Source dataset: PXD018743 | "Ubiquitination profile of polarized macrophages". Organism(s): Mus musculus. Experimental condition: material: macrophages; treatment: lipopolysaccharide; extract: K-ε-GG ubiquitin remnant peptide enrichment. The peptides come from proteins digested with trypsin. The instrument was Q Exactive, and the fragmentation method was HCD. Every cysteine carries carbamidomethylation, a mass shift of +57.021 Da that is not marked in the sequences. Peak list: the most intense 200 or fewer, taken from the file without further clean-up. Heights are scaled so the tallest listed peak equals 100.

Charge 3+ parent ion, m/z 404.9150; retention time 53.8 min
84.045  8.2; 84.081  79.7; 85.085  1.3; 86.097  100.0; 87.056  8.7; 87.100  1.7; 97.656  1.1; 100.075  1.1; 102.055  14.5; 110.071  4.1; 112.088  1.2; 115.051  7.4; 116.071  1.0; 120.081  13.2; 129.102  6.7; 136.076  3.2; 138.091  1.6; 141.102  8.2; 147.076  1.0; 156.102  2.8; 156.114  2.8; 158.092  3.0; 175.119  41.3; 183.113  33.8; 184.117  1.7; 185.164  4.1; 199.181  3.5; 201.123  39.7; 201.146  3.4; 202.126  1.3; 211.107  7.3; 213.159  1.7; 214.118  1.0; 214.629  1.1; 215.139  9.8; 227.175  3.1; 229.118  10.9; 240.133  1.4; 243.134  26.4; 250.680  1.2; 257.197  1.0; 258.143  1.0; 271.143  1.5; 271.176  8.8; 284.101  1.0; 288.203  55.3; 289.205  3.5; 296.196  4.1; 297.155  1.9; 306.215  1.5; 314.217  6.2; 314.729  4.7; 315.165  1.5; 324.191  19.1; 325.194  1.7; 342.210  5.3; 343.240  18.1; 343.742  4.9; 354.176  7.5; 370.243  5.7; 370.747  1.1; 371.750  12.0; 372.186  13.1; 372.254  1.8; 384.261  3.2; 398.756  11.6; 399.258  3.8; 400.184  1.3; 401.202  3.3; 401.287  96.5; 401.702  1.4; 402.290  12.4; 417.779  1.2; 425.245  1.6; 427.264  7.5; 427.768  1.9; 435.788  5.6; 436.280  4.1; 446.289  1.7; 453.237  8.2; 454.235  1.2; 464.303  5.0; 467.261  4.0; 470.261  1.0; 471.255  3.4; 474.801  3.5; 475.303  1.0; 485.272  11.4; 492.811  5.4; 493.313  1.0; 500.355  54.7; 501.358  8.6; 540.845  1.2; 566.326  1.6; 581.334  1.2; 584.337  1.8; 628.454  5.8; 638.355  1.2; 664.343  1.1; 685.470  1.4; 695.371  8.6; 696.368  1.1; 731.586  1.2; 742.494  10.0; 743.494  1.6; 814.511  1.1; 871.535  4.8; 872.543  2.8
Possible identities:
- EVLEK(gg)VLLR - 99%
Elemental formula: C54H97N15O16 | Precursor error: -0.5 ppm | Explained intensity: 68% | Bond coverage: 7 of 8 | Source protein: Prostaglandin G/H synthase 2 (Ptgs2, Q05769) | Residues: 162-170 | Organism: Mus musculus | Order taken from the database: E1-V2
Fragment annotation: 86.097 [Imm-L/I] | 401.287 [y3] | 288.203 [y2] | 500.355 [y4] | 175.119 [y1] | 201.123 [a2] | 243.134 [internal-LE] | 324.191 [b3-H2O] | 102.055 [a1] | 372.186 [internal-EK(gg)] | 402.290 [y3 isotope] | 371.750 [y5²⁺] | 485.272 [internal-LEK(gg)] | 229.118 [b2] | 742.494 [y5] | 215.139 [internal-LE-CO] | 271.176 [y2-NH3] | 695.371 [b5-H2O] | 501.358 [y4 isotope] | 84.045 [Imm-E-H2O] | 453.237 [b4-H2O] | 427.264 [y6-H2O²⁺] | 354.176 [internal-EK(gg)-H2O] | 211.107 [b2-H2O] | 492.811 [y7²⁺] | 871.535 [y6] | 185.164 [internal-VL-CO] | 467.261 [internal-LEK(gg)-H2O] | 199.181 [internal-LL-CO] | 289.205 [y2 isotope] | 471.255 [internal-EK(gg)V] | 201.146 [y3²⁺] | 384.261 [y3-NH3] | 227.175 [internal-LL] | 158.092 [y1-NH3] | 872.543 [y6 isotope] | 427.768 [y6-H2O²⁺ isotope] | 372.254 [y5²⁺ isotope] | 584.337 [internal-VLEK(gg)] | 325.194 [b3-H2O isotope] | 213.159 [internal-VL] | 87.100 [Imm-L/I isotope] | 743.494 [y5 isotope] | 202.126 [a2 isotope] | 112.088 [Imm-R-NH3] | 250.680 [y4²⁺] | 493.313 [y7²⁺ isotope]